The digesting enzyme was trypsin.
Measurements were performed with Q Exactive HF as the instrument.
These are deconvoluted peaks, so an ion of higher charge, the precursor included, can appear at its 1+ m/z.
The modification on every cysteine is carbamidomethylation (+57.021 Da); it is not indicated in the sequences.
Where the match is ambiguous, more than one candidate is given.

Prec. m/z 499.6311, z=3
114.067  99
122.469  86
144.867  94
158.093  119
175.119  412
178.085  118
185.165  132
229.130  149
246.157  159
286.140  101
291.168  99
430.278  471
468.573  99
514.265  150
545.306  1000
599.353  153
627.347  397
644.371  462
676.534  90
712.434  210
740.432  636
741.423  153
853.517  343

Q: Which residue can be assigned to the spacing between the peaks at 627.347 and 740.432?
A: Gap 113.085: leucine or isoleucine (L/I), residue mass 113.084.

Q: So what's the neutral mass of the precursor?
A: 1495.871 Da, found by subtracting 1.00728 from the m/z and multiplying the difference by 3.

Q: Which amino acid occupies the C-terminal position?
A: Arginine, i.e. R.

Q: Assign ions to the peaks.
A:
mz,ion
175.119,y1 +R
246.157,y2 +A
430.278,y4 +AL
545.306,y5 +D
644.371,y6 +V
514.265,b4
627.347,b5 +L
740.432,b6 +L
853.517,b7 +L
158.093,y1-17
229.130,y2-17
599.353,a5
712.434,a6
286.140,int. VDA

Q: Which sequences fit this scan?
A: [+42.0106]-SREVLLLVDALAR, probability 0.99

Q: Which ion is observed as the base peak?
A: The ion y5 accounts for m/z 545.306: the last 5 residues (DALAR), charge 1+.

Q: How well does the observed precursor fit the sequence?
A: Taking 499.6314 as the calculated m/z, the error equals -0.5 ppm.